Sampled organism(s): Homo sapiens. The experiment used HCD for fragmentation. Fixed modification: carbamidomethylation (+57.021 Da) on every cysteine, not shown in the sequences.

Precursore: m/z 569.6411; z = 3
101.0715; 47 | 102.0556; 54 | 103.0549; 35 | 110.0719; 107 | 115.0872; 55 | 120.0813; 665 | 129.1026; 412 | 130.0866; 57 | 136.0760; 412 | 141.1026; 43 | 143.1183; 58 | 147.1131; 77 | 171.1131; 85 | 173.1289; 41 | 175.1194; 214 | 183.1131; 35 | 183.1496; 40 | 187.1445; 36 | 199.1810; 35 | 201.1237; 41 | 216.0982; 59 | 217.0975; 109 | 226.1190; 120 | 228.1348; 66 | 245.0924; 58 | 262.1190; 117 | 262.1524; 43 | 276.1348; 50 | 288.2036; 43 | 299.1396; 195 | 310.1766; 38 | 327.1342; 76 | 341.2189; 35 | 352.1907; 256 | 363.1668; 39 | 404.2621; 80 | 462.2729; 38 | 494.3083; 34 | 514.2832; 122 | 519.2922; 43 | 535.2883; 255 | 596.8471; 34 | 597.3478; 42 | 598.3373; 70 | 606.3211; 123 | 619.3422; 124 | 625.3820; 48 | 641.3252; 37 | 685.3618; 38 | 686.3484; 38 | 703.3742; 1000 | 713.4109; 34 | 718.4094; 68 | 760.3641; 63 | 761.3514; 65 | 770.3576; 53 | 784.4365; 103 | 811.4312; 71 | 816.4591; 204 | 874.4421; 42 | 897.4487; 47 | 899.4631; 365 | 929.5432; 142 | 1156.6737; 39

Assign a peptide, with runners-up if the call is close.
- FNTSTGGLLLPSDTKR: 99%

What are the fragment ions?
120.0813,imm. F
143.1183,internal-GL-28
171.1131,internal-GL
175.1194,y1
216.0982,internal-NT
228.1348,internal-GGL
245.0924,b2-17
262.1190,b2
341.2189,internal-GGLL
352.1907,y6(2+)
363.1668,b3
404.2621,y3
519.2922,y4
606.3211,y5
685.3618,y6-18
686.3484,y6-17
703.3742,y6
760.3641,b8-18
761.3514,b8-17
816.4591,y7
929.5432,y8
1156.6737,y11

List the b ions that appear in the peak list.
b2 and b3.

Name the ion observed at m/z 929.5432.
The ion observed at m/z 929.5432 is y8. It represents the last 8 residues (LLPSDTKR), charge 1+.